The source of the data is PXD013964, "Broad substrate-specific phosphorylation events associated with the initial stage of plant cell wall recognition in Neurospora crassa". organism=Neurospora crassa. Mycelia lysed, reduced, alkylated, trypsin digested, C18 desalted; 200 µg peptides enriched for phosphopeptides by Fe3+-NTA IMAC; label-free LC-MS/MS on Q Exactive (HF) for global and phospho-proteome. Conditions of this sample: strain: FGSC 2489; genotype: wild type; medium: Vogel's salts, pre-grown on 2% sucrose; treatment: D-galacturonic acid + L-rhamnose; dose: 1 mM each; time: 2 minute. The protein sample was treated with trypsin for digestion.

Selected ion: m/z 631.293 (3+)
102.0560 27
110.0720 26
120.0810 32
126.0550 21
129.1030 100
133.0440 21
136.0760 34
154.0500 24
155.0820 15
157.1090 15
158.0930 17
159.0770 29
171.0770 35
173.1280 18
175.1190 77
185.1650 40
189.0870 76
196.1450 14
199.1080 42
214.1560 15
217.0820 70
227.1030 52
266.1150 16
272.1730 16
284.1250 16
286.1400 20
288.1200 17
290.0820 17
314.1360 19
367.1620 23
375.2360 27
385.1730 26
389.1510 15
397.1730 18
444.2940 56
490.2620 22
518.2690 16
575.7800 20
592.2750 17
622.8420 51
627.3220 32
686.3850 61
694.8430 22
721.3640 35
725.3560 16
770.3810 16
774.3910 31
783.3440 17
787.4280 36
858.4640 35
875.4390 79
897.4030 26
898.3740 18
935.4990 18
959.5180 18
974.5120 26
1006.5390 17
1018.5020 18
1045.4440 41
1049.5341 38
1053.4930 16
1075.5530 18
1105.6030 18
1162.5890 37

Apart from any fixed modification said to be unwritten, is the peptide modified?
None.

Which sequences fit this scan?
SETGEPESTVTFHDTVR 0.99

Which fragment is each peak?
  102.0560 imm. E
  110.0720 imm. H
  120.0810 imm. F
  157.1090 y1-H2O
  158.0930 y1-NH3
  175.1190 y1
  189.0870 a2
  217.0820 b2
  266.1150 int(GEP-H2O)
  284.1250 int(GEP)
  288.1200 int(ETG)
  314.1360 int(PES)
  375.2360 y3
  385.1730 int(TGEP)
  490.2620 y4
  627.3220 y5
  694.8430 y12^2
  774.3910 y6
  875.4390 y7
  974.5120 y8
  1075.5530 y9
  1162.5890 y10

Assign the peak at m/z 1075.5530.
The ion y9 accounts for m/z 1075.5530: the last 9 residues (TVTFHDTVR), charge 1+.